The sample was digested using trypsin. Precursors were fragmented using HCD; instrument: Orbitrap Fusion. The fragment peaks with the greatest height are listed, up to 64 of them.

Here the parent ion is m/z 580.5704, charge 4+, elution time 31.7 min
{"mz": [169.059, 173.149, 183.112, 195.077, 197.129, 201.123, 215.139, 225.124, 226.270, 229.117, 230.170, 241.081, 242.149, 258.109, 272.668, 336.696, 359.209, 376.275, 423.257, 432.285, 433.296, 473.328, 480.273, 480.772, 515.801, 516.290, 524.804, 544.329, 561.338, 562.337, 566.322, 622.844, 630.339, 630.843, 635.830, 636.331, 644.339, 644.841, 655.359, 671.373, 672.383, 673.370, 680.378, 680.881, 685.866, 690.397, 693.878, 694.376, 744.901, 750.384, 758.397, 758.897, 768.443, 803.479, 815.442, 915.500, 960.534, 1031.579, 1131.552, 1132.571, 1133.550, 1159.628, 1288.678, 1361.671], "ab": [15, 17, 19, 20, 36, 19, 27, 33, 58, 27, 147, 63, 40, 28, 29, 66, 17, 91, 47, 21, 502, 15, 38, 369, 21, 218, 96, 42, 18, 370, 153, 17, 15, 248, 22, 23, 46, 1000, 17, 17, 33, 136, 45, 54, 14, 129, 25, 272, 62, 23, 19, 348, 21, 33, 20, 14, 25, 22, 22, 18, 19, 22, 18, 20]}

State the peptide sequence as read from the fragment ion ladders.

Precursor record: m/z 580.5704 | charge 4+ | neutral mass 2318.252 Da.

Take water plus a proton (19.018) as the start and read the y series from the C-terminus:
y1 376.275: +357.257 = K(+229.16)
y2 433.296: +57.021 = G
y3 562.337: +129.041 = E
y4 690.397: +128.060 = Q
y5 803.479: +113.082 = L/I
Mass difference, last y ion to MH+: 1515.78 = a gap, left open

b series, read from the N-terminus, starting from a proton (1.007):
b1 359.209: +358.202 = E with the terminal +229.16
b 960.534: +601.325 = a gap, left open
b 1031.579: +71.045 = A
b 1159.628: +128.049 = Q
b 1288.678: +129.050 = E

Between the cleavages of b 1288.678 and y 803.479, by the precursor mass: 228.11 = possibly D + L/I, or E + V, or M + P

That gives [+229.1629]-E(601.325 Da)AQE(228.11 Da)LQEGK[+229.1629]; these steps do not settle the rest. Leu and Ile weigh the same, so both are written L.

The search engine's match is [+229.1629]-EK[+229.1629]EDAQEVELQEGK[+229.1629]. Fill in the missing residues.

601.325 = K[+229.1629]ED (calculated 601.327)
228.11 = VE (calculated 228.111)
Total: 2318.257 Da calculated, 2318.252 Da from the precursor.

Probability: 0.99
Fragment matches: 201.123: EV-28 internal | 229.117: EV internal | 230.170: whole tag | 242.149: LQ internal | 258.109: QE internal | 272.668: y3-18^2 | 336.696: y4-18^2 | 359.209: b1 | 376.275: y1 | 423.257: b3^2 | 433.296: y2 | 480.772: b4^2 | 516.290: b5^2 | 544.329: y3-18 | 562.337: y3 | 635.830: b7-18^2 | 636.331: b7-17^2 | 644.841: b7^2 | 672.383: y4-18 | 673.370: y4-17 | 685.866: b8-17^2 | 690.397: y4 | 694.376: b8^2 | 750.384: b9-17^2 | 758.897: b9^2 | 803.479: y5 | 815.442: b10^2 | 915.500: y6-17 | 960.534: b4 | 1031.579: b5 | 1159.628: b6 | 1288.678: b7